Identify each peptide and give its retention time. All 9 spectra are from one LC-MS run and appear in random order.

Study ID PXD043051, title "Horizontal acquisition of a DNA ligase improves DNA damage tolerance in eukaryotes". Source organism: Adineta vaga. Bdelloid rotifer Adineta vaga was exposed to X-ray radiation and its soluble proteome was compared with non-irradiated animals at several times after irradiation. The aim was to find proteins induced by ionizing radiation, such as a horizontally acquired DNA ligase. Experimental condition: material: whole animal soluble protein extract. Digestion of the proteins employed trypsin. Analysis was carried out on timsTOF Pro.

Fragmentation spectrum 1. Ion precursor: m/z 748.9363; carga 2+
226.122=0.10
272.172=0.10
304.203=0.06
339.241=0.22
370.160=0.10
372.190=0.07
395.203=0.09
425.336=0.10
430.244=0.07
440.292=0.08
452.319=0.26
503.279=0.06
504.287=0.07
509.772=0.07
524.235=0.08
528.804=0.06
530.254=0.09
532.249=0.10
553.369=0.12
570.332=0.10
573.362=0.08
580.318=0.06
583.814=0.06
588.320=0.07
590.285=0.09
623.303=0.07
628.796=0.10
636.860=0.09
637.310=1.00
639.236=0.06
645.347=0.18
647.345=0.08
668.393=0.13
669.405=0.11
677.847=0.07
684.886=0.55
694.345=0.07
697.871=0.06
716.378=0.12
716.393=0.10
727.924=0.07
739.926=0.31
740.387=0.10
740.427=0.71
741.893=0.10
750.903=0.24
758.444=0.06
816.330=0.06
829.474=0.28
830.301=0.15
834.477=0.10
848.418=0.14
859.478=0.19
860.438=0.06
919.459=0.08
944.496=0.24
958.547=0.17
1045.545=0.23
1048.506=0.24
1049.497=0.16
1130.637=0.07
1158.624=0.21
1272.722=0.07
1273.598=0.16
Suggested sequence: KPLITDLALHYGR (0.99)
Peaks accounted for: {"339.241": "b3", "395.203": "y3", "452.319": "b4", "553.369": "b5", "645.347": "y5", "668.393": "b6", "684.886": "y12²⁺", "716.378": "y6", "739.926": "parent-H2O²⁺", "740.427": "parent-NH3²⁺", "829.474": "y7", "944.496": "y8", "1045.545": "y9", "1158.624": "y10"}
Eluted at 46.2 min

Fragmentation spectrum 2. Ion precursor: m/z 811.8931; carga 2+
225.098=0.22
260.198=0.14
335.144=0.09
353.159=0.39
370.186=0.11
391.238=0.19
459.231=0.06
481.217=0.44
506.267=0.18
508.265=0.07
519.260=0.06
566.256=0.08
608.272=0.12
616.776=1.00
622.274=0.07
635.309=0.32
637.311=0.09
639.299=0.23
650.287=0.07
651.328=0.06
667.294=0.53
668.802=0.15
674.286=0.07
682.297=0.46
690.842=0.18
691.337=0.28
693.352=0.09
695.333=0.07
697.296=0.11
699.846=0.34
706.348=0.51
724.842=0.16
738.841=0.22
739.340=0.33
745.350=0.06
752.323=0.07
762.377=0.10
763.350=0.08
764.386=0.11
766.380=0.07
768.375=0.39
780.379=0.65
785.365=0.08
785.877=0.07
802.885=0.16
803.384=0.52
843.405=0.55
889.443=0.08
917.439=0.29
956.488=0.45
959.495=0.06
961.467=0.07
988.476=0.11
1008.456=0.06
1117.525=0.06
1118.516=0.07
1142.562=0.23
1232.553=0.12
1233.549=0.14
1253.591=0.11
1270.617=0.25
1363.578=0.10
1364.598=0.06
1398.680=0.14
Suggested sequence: SHQQWLHAEDMLK (0.99)
Peaks accounted for: {"225.098": "b2", "260.198": "y2", "335.144": "b3-H2O", "353.159": "b3", "391.238": "y3", "459.231": "b7²⁺", "481.217": "b4", "506.267": "y4", "508.265": "int WLHA", "608.272": "b10-NH3²⁺", "616.776": "b10²⁺", "635.309": "y5", "639.299": "a5", "667.294": "b5", "682.297": "b11²⁺", "690.842": "y11-H2O²⁺", "691.337": "y11-NH3²⁺", "699.846": "y11²⁺", "706.348": "y6", "738.841": "b12²⁺", "739.340": "b12²⁺ 13C", "762.377": "b6-H2O", "763.350": "b6-NH3", "768.375": "y12²⁺", "780.379": "b6", "802.885": "parent-H2O²⁺", "803.384": "parent-NH3²⁺", "843.405": "y7", "889.443": "a7", "917.439": "b7", "956.488": "y8", "988.476": "b8", "1117.525": "b9", "1142.562": "y9", "1232.553": "b10", "1233.549": "b10 13C", "1253.591": "y10-NH3", "1270.617": "y10", "1363.578": "b11", "1398.680": "y11"}
Eluted at 38.2 min

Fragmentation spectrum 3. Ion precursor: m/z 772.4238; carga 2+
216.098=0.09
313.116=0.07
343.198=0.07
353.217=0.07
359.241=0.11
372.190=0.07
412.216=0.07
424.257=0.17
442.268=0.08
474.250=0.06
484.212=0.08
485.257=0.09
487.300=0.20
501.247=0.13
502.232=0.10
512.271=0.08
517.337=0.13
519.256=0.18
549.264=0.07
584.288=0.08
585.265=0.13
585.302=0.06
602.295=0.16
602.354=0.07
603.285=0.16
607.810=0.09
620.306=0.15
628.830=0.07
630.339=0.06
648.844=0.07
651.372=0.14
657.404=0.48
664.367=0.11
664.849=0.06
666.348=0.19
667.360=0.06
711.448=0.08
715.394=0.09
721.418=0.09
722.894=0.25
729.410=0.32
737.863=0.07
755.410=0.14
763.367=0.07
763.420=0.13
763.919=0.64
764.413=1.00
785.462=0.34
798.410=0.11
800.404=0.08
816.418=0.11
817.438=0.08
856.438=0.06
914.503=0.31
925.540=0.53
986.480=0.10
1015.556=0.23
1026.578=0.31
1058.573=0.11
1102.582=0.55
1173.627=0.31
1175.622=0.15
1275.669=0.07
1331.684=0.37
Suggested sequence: VIGTASTEQGLQAIR (0.99)
Peaks accounted for: {"343.198": "int IGTA", "353.217": "b4-H2O", "359.241": "y3", "424.257": "b5-H2O", "442.268": "b5", "487.300": "y4", "602.354": "a7", "628.830": "y12-H2O²⁺", "630.339": "b7", "657.404": "y6", "666.348": "y13²⁺", "722.894": "y14²⁺", "763.420": "parent-H2O²⁺", "763.919": "parent-NH3²⁺", "785.462": "y7", "914.503": "y8", "1015.556": "y9", "1102.582": "y10", "1173.627": "y11", "1331.684": "y13"}
Eluted at 42.0 min

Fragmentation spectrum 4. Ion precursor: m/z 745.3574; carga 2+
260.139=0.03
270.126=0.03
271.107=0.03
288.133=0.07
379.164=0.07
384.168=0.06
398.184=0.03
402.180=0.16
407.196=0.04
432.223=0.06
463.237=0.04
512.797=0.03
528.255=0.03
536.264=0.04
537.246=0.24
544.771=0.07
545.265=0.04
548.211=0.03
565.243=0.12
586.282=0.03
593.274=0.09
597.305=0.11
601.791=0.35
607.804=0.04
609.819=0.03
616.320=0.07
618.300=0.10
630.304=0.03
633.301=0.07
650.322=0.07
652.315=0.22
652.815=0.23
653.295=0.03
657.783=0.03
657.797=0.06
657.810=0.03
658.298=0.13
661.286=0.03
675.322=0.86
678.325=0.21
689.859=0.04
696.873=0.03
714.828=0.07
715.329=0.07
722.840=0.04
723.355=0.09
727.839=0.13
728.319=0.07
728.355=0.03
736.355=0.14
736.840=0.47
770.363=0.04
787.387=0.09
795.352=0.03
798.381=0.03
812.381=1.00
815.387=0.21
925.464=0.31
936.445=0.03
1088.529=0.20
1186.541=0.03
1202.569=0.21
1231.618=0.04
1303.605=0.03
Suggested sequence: WTNYLHGWQER (0.99)
Peaks accounted for: {"260.139": "a2", "270.126": "b2-H2O", "288.133": "b2", "379.164": "int TNY", "384.168": "b3-H2O", "398.184": "y6-NH3²⁺", "402.180": "b3", "432.223": "y3", "463.237": "y7²⁺", "528.255": "int NYLH", "537.246": "a4", "544.771": "y8²⁺", "548.211": "b4-NH3", "565.243": "b4", "593.274": "y9-NH3²⁺", "601.791": "y9²⁺", "618.300": "y4", "652.315": "y10²⁺", "652.815": "y10²⁺ 13C", "658.298": "b10²⁺", "675.322": "y5", "678.325": "b5", "736.355": "parent-H2O²⁺", "736.840": "parent-NH3²⁺", "787.387": "a6", "795.352": "y6-NH3", "812.381": "y6", "815.387": "b6", "925.464": "y7", "1088.529": "y8", "1186.541": "b9", "1202.569": "y9", "1303.605": "y10"}
Eluted at 43.3 min

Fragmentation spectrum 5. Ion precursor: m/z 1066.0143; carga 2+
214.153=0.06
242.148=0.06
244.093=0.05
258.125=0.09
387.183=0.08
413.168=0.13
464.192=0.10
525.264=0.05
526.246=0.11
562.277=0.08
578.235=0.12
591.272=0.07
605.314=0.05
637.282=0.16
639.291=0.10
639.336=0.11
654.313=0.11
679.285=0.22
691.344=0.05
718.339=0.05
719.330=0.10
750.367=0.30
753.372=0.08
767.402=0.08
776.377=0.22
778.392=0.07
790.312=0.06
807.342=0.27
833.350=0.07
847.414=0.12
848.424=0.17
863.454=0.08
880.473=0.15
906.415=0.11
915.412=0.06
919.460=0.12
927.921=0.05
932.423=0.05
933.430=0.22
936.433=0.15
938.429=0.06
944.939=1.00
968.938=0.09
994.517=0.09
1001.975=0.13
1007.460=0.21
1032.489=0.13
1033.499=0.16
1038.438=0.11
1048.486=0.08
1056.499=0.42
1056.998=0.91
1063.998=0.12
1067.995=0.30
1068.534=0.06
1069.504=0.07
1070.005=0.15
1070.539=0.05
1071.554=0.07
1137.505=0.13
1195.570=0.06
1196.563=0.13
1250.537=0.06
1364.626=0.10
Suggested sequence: ELPGEELINETVQTNC(cam)ER (0.90)
Peaks accounted for: {"244.093": "int NE", "413.168": "int PGEE", "464.192": "y3", "526.246": "b5", "578.235": "y4", "637.282": "b6-H2O", "639.336": "int PGEELI", "679.285": "y5", "750.367": "b7-H2O", "790.312": "y6-NH3", "807.342": "y6", "863.454": "b8-H2O", "906.415": "y7", "936.433": "y16-NH3²⁺", "944.939": "y16²⁺", "1007.460": "y8", "1056.998": "parent-H2O²⁺", "1250.537": "y10"}
Eluted at 67.1 min

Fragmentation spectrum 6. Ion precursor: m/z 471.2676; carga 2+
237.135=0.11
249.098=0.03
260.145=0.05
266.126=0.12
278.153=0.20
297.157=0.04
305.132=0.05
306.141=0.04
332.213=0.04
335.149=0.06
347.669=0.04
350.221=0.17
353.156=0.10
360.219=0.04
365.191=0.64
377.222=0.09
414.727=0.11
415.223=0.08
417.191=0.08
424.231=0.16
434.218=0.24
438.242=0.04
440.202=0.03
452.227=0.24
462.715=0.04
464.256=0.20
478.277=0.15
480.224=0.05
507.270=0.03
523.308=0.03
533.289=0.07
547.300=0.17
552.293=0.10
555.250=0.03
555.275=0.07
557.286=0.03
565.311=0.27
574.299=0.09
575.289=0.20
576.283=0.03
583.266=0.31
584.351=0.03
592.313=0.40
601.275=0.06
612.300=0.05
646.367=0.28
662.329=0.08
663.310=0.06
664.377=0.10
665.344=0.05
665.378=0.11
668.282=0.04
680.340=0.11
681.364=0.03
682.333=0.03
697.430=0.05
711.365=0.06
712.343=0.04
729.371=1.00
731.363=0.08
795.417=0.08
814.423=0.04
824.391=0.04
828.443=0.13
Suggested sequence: LVHQSVMK (0.99)
Peaks accounted for: {"237.135": "int VH", "260.145": "y2-H2O", "266.126": "int HQ", "278.153": "y2", "332.213": "b3-H2O", "335.149": "int HQS-H2O", "350.221": "b3", "353.156": "int HQS", "365.191": "y6²⁺", "377.222": "y3", "414.727": "y7²⁺", "452.227": "int VHQS", "464.256": "y4", "478.277": "b4", "547.300": "b5-H2O", "565.311": "b5", "574.299": "y5-H2O", "575.289": "y5-NH3", "592.313": "y5", "646.367": "b6-H2O", "664.377": "b6", "711.365": "y6-H2O", "712.343": "y6-NH3", "729.371": "y6", "795.417": "b7", "828.443": "y7"}
Eluted at 6.2 min

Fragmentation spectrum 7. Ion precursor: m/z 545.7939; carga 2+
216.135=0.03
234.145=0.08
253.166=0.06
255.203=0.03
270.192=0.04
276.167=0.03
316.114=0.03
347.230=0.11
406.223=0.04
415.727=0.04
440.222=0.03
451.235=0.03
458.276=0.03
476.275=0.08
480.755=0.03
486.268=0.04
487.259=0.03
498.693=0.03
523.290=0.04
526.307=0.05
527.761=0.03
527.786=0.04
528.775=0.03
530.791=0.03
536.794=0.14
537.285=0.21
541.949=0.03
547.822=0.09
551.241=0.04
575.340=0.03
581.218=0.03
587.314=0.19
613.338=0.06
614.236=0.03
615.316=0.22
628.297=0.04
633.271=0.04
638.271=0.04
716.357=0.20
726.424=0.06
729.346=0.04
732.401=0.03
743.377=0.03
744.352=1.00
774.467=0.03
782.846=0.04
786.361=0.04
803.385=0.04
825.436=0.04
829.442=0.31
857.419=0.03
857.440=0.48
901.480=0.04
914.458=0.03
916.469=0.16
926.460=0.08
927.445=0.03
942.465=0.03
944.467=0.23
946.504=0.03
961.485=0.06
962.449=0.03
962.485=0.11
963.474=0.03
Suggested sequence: LRESEELSK (0.99)
Peaks accounted for: {"216.135": "y2-H2O", "234.145": "y2", "253.166": "b2-NH3", "270.192": "b2", "347.230": "y3", "458.276": "a4", "476.275": "y4", "486.268": "b4", "536.794": "parent-H2O²⁺", "537.285": "parent-NH3²⁺", "587.314": "y5-H2O", "615.316": "b5", "716.357": "a6", "744.352": "b6", "803.385": "y7-H2O", "829.442": "a7", "857.440": "b7", "926.460": "b8-H2O", "927.445": "b8-NH3", "944.467": "b8"}
Eluted at 7.4 min

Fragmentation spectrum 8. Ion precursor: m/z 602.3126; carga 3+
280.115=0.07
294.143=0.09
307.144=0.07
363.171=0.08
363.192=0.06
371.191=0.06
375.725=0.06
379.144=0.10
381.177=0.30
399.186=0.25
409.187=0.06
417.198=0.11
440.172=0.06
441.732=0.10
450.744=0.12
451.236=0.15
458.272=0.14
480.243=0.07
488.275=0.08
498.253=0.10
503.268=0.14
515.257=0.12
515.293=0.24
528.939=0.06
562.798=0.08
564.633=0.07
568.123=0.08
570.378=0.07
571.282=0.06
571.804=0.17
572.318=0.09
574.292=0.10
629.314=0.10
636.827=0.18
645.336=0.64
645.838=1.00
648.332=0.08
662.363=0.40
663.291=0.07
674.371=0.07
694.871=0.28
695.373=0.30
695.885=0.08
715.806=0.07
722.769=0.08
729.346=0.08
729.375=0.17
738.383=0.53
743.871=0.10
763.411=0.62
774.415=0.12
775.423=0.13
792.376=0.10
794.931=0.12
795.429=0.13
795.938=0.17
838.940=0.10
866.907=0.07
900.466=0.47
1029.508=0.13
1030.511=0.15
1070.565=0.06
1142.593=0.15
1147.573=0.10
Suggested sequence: ESLSVFLEHTFGPSVR (0.99)
Peaks accounted for: {"399.186": "b4-H2O", "417.198": "b4", "441.732": "y8-H2O²⁺", "450.744": "y8²⁺", "458.272": "y4", "498.253": "b5-H2O", "515.257": "y9²⁺", "515.293": "y5", "562.798": "y10-H2O²⁺", "571.804": "y10²⁺", "645.336": "y11²⁺", "645.838": "y11²⁺ 13C", "662.363": "y6", "694.871": "y12²⁺", "695.373": "y12²⁺ 13C", "729.375": "y13-H2O²⁺", "738.383": "y13²⁺", "763.411": "y7", "794.931": "y14²⁺", "795.429": "y14²⁺ 13C", "900.466": "y8", "1029.508": "y9", "1030.511": "y9 13C", "1142.593": "y10"}
Eluted at 76.3 min

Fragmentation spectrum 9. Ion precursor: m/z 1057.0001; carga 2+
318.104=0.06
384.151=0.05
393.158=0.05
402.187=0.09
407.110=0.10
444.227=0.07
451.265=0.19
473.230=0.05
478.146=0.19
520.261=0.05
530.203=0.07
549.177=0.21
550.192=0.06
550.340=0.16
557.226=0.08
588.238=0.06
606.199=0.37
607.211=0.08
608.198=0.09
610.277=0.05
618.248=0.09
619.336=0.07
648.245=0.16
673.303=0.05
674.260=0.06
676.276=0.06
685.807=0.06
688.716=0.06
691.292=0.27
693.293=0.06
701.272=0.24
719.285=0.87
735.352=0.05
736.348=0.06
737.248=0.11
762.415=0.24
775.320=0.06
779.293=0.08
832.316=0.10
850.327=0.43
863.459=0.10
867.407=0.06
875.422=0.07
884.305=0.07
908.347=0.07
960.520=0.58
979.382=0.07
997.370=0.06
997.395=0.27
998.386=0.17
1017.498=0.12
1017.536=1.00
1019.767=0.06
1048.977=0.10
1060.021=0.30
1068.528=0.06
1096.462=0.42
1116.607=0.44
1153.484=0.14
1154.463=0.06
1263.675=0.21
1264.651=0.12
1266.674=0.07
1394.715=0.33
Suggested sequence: AC(cam)MDAGIMFVGPTPDVIYR (0.99)
Peaks accounted for: {"451.265": "y3", "478.146": "b4", "549.177": "b5", "550.340": "y4", "606.199": "b6", "691.292": "a7", "701.272": "b7-H2O", "719.285": "b7", "762.415": "y6", "832.316": "b8-H2O", "850.327": "b8", "863.459": "y7", "960.520": "y8", "979.382": "b9-H2O", "997.395": "b9", "1017.536": "y9", "1096.462": "b10", "1116.607": "y10", "1153.484": "b11", "1263.675": "y11", "1394.715": "y12"}
Eluted at 83.2 min